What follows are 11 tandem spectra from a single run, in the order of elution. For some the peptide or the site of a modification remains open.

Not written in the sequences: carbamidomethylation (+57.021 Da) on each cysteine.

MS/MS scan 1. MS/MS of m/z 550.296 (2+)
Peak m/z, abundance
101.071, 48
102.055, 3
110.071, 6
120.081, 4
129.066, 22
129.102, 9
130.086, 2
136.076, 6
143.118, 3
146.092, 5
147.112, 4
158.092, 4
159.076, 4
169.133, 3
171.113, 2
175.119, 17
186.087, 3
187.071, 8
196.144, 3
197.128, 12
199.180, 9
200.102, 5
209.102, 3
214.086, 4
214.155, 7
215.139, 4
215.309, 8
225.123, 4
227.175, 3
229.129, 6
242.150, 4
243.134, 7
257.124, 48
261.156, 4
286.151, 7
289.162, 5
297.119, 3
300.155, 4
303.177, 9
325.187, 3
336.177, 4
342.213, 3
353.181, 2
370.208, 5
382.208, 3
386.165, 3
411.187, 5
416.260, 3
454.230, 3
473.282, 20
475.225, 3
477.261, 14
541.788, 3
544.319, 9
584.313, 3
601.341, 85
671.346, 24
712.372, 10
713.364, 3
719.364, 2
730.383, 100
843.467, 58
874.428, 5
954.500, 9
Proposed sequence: GAQIEGAGIQR (0.99)
What each peak is: y1+ at 175.119 | y2+ at 303.177 | y3+ at 416.260 | y4+ at 473.282 | y5+ at 544.319 | y6+ at 601.341 | y7+ at 730.383 | y8+ at 843.467 | b2+ at 129.066 | b3+ at 257.124 | b4+ at 370.208 | y1-NH3+ at 158.092 | y2-NH3+ at 286.151 | y6-NH3+ at 584.313 | y7-H2O+ at 712.372 | y9-NH3+ at 954.500 | y9-H2O++ at 477.261 | b4-NH3+ at 353.181 | a2+ at 101.071 | a3+ at 229.129 | a4+ at 342.213 | internal GI-CO at 143.118 | internal EG-CO at 159.076 | internal GI at 171.113 | internal GAG at 186.087 | internal EG at 187.071 | internal AQ at 200.102 | internal QI-CO at 214.155 | internal IE-CO at 215.139 | internal IE-H2O at 225.123 | internal QI at 242.150 | internal IE at 243.134 | internal IEG at 300.155 | immonium E at 102.055

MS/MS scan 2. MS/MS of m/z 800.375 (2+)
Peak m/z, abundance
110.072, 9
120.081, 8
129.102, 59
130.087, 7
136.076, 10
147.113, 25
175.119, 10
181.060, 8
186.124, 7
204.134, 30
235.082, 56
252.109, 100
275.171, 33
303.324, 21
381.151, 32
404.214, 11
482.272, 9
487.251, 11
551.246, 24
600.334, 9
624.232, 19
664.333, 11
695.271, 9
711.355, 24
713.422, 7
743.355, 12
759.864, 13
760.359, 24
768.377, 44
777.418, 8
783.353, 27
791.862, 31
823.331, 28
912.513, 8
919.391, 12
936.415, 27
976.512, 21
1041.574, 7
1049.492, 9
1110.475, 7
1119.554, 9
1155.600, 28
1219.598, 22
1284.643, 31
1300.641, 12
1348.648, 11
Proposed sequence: NHENEAQIIM[Oxidation]EAGK (0.99)
What each peak is: y1+ at 147.113 | y2+ at 204.134 | y3+ at 275.171 | y4+ at 404.214 | y5+ at 551.246 | y6+ at 664.333 | y7+ at 777.418 | y9+ at 976.512 | y11+ at 1219.598 | y12+ at 1348.648 | y13++ at 743.355 | b2+ at 252.109 | b3+ at 381.151 | b5+ at 624.232 | b6+ at 695.271 | b7+ at 823.331 | b8+ at 936.415 | b9+ at 1049.492 | y1-H2O+ at 129.102 | y1-NH3+ at 130.087 | y2-H2O+ at 186.124 | y5-CH4SO+ at 487.251 | y6-CH4SO+ at 600.334 | y7-CH4SO+ at 713.422 | y9-CH4SO+ at 912.513 | y11-CH4SO+ at 1155.600 | y12-CH4SO+ at 1284.643 | y13-CH4SO++ at 711.355 | b2-NH3+ at 235.082 | b8-NH3+ at 919.391 | p-CH4SO++ at 768.377 | p-NH3++ at 791.862 | immonium H at 110.072

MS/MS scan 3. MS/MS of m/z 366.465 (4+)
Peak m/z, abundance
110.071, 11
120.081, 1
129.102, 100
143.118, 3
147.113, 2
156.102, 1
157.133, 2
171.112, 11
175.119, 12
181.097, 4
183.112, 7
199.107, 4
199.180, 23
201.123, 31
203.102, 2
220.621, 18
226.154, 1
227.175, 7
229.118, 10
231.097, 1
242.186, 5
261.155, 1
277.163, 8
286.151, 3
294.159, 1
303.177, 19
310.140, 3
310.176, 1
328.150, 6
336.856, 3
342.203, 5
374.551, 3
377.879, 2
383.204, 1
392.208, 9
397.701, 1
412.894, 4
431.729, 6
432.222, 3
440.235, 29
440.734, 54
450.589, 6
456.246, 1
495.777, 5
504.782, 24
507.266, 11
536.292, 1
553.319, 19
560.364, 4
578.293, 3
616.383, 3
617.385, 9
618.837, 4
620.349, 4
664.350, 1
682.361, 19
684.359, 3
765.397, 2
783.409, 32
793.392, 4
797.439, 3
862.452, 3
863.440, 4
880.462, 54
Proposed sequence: ILDIEPTKLHQR (0.99)
What each peak is: y1+ at 175.119 | y2+ at 303.177 | y3+ at 440.235 | y3++ at 220.621 | y4+ at 553.319 | y4++ at 277.163 | y8++ at 504.782 | y8+++ at 336.856 | y9+++ at 374.551 | y10++ at 618.837 | y10+++ at 412.894 | y11+++ at 450.589 | b2+ at 227.175 | b3+ at 342.203 | y2-NH3+ at 286.151 | y4-NH3+ at 536.292 | y8-H2O++ at 495.777 | a2+ at 199.180 | internal EPT-H2O at 310.140 | internal EPT at 328.150 | internal EPTK at 456.246 | immonium H at 110.071

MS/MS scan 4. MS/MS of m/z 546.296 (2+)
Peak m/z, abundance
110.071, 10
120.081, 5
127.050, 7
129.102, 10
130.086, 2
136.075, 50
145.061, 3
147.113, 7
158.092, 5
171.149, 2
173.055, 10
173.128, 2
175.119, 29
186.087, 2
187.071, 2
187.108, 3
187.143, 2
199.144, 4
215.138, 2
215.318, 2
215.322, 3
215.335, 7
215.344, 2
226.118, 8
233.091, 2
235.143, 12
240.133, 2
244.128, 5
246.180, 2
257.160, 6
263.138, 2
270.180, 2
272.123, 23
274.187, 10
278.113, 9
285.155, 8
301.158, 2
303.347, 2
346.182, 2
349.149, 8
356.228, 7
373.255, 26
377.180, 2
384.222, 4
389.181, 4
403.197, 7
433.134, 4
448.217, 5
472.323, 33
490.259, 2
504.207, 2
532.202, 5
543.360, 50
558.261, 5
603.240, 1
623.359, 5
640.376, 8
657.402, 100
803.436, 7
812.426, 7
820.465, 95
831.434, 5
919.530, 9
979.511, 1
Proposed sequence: GDVYNAVVVR (0.99)
What each peak is: y1+ at 175.119 | y2+ at 274.187 | y3+ at 373.255 | y4+ at 472.323 | y5+ at 543.360 | y6+ at 657.402 | y7+ at 820.465 | y8+ at 919.530 | b2+ at 173.055 | b3+ at 272.123 | y1-NH3+ at 158.092 | y2-NH3+ at 257.160 | y3-NH3+ at 356.228 | y6-NH3+ at 640.376 | y7-NH3+ at 803.436 | b5-NH3+ at 532.202 | b6-NH3+ at 603.240 | a2+ at 145.061 | a3+ at 244.128 | internal VV-CO at 171.149 | internal NA at 186.087 | internal VV at 199.144 | internal VY-CO at 235.143 | internal VY at 263.138 | internal AVV at 270.180 | internal YN at 278.113 | internal NAV at 285.155 | internal YNA at 349.149 | internal VYN at 377.180 | internal NAVV at 384.222 | internal VYNA at 448.217 | immonium Y at 136.075

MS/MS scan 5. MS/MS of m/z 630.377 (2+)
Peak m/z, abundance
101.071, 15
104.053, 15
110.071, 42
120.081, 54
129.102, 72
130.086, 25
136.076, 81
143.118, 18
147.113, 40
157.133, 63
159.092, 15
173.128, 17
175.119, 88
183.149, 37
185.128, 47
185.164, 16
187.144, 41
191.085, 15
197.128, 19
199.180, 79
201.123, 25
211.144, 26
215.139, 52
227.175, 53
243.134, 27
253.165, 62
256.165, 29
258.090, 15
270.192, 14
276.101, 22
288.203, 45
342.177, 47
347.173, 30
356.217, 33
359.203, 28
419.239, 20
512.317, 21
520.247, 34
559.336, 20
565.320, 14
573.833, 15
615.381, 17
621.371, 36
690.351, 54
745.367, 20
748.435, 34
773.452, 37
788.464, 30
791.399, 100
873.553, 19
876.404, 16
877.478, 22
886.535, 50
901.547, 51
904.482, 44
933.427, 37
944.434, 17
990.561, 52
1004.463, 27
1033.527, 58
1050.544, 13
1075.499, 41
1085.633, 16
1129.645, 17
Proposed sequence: IRLEYIIPSR (0.99)
What each peak is: y1+ at 175.119 | y3+ at 359.203 | y6+ at 748.435 | y7+ at 877.478 | y8+ at 990.561 | y9++ at 573.833 | b2+ at 270.192 | b4+ at 512.317 | b6+ at 788.464 | b7+ at 901.547 | b9+ at 1085.633 | y3-NH3+ at 342.177 | y9-NH3+ at 1129.645 | y9-NH3++ at 565.320 | b2-NH3+ at 253.165 | a7+ at 873.553 | p-H2O++ at 621.371 | immonium Y at 136.076

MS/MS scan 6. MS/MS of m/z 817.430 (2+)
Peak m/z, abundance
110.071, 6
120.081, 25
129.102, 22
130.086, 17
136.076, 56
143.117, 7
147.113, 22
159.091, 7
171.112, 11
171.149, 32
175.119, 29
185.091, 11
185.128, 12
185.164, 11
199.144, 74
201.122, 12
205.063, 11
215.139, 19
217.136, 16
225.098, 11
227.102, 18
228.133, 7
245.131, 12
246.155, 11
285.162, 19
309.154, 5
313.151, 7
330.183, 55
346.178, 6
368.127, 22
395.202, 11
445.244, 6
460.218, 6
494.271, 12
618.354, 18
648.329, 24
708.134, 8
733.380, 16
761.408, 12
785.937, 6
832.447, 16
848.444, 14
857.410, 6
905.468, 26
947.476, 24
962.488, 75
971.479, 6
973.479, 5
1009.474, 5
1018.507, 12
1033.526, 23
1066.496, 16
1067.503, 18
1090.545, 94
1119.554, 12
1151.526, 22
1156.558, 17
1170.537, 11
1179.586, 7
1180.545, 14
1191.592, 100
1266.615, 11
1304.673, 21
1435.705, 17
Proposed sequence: VVMITGAGGSIGSELSR (0.99)
What each peak is: y1+ at 175.119 | y6+ at 648.329 | y7+ at 761.408 | y8+ at 848.444 | y9+ at 905.468 | y10+ at 962.488 | y11+ at 1033.526 | y12+ at 1090.545 | y13+ at 1191.592 | y14+ at 1304.673 | y15+ at 1435.705 | b2+ at 199.144 | b3+ at 330.183 | a2+ at 171.149 | internal IG-CO at 143.117 | internal IG at 171.112 | internal SI at 201.122 | internal IT at 215.139 | internal MI-CO at 217.136 | internal MI at 245.131 | internal MIT at 346.178 | internal VMIT at 445.244

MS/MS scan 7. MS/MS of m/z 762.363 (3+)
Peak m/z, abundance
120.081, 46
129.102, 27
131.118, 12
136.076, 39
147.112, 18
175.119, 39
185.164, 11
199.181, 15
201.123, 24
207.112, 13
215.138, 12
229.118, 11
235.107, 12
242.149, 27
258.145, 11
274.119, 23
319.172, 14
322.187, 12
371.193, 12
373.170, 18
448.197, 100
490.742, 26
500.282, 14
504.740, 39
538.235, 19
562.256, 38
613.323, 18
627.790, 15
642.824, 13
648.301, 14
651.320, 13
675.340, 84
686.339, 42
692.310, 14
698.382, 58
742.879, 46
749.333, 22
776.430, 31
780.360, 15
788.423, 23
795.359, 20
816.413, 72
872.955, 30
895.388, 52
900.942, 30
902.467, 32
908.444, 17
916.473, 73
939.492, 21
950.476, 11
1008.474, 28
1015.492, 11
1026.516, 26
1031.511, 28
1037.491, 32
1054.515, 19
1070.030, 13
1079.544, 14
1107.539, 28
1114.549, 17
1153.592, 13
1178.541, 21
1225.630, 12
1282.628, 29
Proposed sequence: DREHIEDIVM[Oxidation]ENILNESGR (0.99)
What each peak is: y1+ at 175.119 | y3+ at 319.172 | y5+ at 562.256 | y6+ at 675.340 | y7+ at 788.423 | y8+ at 902.467 | y9+ at 1031.511 | y10+ at 1178.541 | b4+ at 538.235 | b5+ at 651.320 | b6+ at 780.360 | b7+ at 895.388 | b7++ at 448.197 | b8+ at 1008.474 | b8++ at 504.740 | b9+ at 1107.539 | b10++ at 627.790 | b11++ at 692.310 | b12++ at 749.333 | y10-CH4SO+ at 1114.549 | a9+ at 1079.544

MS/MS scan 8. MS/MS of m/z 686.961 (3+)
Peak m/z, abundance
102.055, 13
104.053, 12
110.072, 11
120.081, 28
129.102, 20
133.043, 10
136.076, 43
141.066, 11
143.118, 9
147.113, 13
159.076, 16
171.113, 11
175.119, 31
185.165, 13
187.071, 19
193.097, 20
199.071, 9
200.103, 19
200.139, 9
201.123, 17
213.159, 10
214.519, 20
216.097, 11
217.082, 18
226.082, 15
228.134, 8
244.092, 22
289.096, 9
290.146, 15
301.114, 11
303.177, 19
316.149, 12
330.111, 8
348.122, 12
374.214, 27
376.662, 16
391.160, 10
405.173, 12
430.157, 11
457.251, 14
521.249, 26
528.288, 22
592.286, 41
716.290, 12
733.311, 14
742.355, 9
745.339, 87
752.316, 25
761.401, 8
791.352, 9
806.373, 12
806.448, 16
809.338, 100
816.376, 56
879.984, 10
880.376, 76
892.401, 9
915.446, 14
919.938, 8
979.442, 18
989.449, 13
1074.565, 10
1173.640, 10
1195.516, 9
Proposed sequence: GENEFGVMSEVAGCAM[Oxidation]AGAR (0.99)
What each peak is: y1+ at 175.119 | y3+ at 303.177 | y4+ at 374.214 | y5+ at 521.249 | y6+ at 592.286 | y7+ at 752.316 | y7++ at 376.662 | y8+ at 809.338 | y8++ at 405.173 | y9+ at 880.376 | y10+ at 979.442 | y12+ at 1195.516 | b2+ at 187.071 | b3+ at 301.114 | b4+ at 430.157 | b7+ at 733.311 | y5-CH4SO+ at 457.251 | y6-CH4SO+ at 528.288 | y8-CH4SO+ at 745.339 | y9-CH4SO+ at 816.376 | y10-CH4SO+ at 915.446 | b7-NH3+ at 716.290 | a2+ at 159.076 | internal VA-CO at 143.118 | internal VA at 171.113 | internal SE-H2O at 199.071 | internal AGA at 200.103 | internal EN-CO at 216.097 | internal SE at 217.082 | internal EN-H2O at 226.082 | internal VAG at 228.134 | internal EN at 244.092 | internal AGC at 289.096 | internal SEV at 316.149 | internal MSE-H2O at 330.111 | internal MSE at 348.122 | internal NEF at 391.160 | immonium E at 102.055 | immonium M at 104.053 | immonium F at 120.081 | immonium C(cam) at 133.043

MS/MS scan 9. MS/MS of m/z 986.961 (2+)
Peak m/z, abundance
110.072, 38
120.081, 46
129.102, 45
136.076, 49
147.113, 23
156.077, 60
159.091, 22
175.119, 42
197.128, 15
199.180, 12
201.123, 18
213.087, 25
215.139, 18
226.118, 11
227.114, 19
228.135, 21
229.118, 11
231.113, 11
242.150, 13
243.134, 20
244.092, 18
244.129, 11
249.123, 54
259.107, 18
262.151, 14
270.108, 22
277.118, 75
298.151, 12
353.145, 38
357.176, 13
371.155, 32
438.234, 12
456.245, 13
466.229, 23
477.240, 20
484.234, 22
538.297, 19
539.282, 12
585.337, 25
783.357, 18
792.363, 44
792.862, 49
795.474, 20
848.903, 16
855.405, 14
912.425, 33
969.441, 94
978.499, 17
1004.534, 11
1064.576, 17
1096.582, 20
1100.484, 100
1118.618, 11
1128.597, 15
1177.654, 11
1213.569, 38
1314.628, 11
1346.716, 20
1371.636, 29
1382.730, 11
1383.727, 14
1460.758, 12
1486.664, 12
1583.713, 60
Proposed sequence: EFLPDGTIMGGGMEYLSR (0.99)
What each peak is: y1+ at 175.119 | y2+ at 262.151 | y4+ at 538.297 | y7+ at 855.405 | y8+ at 912.425 | y9+ at 969.441 | y10+ at 1100.484 | y11+ at 1213.569 | y12+ at 1314.628 | y13+ at 1371.636 | y14+ at 1486.664 | y15+ at 1583.713 | y15++ at 792.363 | y16++ at 848.903 | b2+ at 277.118 | y15-H2O++ at 783.357 | b2-H2O+ at 259.107 | a2+ at 249.123 | internal TI-H2O at 197.128 | internal LS at 201.123 | internal PD at 213.087 | internal TI at 215.139 | internal PDG at 270.108 | internal PDGT at 371.155 | immonium F at 120.081 | immonium Y at 136.076 | y15++ iso1 at 792.862

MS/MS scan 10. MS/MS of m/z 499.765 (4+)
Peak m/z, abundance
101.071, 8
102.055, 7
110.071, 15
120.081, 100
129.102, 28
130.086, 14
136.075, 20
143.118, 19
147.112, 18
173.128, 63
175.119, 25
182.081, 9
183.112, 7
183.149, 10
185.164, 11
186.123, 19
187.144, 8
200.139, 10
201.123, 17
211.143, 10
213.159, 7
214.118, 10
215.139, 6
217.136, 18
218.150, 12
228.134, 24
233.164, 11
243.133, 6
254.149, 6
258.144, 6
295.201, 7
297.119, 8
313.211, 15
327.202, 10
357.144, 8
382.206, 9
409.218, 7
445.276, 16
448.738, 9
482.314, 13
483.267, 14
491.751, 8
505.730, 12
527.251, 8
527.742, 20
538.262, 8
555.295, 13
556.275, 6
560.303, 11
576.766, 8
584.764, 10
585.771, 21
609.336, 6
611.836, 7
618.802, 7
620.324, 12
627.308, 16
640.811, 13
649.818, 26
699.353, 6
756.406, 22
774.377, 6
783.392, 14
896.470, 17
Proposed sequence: QQGLEAFLNVLYHHAQK (0.50) or QQGLEAFLNVIYHHAQK (0.50)
The sequence fits with Ile and with Leu.
What each peak is for the leading candidate: y1+ at 147.112 | y4+ at 483.267 | y5+ at 620.324 | y6+ at 783.392 | y7+ at 896.470 | y7++ at 448.738 | y9++ at 555.295 | y10++ at 611.836 | b5+ at 556.275 | b6+ at 627.308 | b7+ at 774.377 | y1-H2O+ at 129.102 | y1-NH3+ at 130.086 | y2-NH3+ at 258.144 | b3-NH3+ at 297.119 | b4-H2O+ at 409.218 | b5-H2O+ at 538.262 | a1+ at 101.071 | internal LNV at 327.202 | immonium E at 102.055 | immonium H at 110.071 | immonium F at 120.081 | immonium Y at 136.075

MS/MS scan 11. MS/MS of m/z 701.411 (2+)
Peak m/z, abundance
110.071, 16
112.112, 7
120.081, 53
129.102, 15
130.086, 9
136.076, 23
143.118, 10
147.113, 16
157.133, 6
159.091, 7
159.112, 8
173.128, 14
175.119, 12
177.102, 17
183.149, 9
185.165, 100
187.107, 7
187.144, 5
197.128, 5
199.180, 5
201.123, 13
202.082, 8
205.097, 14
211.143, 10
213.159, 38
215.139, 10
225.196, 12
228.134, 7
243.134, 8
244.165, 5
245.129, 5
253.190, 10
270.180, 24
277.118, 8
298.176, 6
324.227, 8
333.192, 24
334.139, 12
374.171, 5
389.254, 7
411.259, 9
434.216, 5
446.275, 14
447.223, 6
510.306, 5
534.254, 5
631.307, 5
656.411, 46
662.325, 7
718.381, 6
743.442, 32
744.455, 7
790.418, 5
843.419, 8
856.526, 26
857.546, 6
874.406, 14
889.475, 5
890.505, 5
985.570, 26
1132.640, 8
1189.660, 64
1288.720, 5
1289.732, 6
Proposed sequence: IVGFELSPILWK (0.99)
What each peak is: y1+ at 147.113 | y2+ at 333.192 | y3+ at 446.275 | y5+ at 656.411 | y6+ at 743.442 | y7+ at 856.526 | y8+ at 985.570 | y9+ at 1132.640 | y10+ at 1189.660 | y11+ at 1288.720 | b2+ at 213.159 | b3+ at 270.180 | y1-H2O+ at 129.102 | y1-NH3+ at 130.086 | a2+ at 185.165 | internal LS-CO at 173.128 | internal GF-CO at 177.102 | internal PI-CO at 183.149 | internal LS at 201.123 | internal GF at 205.097 | internal PI at 211.143 | internal EL-CO at 215.139 | internal EL at 243.134 | internal FE at 277.118 | internal LSP at 298.176 | internal PIL at 324.227 | internal GFE at 334.139 | internal LSPI at 411.259 | internal GFEL at 447.223 | internal PILW at 510.306 | immonium F at 120.081 | immonium W at 159.091 | y11+ iso1 at 1289.732

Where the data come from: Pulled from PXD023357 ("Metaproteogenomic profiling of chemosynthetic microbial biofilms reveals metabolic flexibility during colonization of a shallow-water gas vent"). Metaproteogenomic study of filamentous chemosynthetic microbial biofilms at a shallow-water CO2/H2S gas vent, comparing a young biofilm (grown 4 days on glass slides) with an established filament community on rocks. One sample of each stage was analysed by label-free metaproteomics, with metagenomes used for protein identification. Experimental condition: organism: microbial mat metagenome (Epsilon- and Gammaproteobacteria); material: filamentous microbial biofilm; setting: shallow-water marine gas vent, about 3 m depth; extract: total protein, Laemmli buffer and urea, in-gel trypsin digest; method: label-free nanoLC-MS/MS, C18, Q Exactive HF, data-dependent acquisition. Digestion enzyme: trypsin.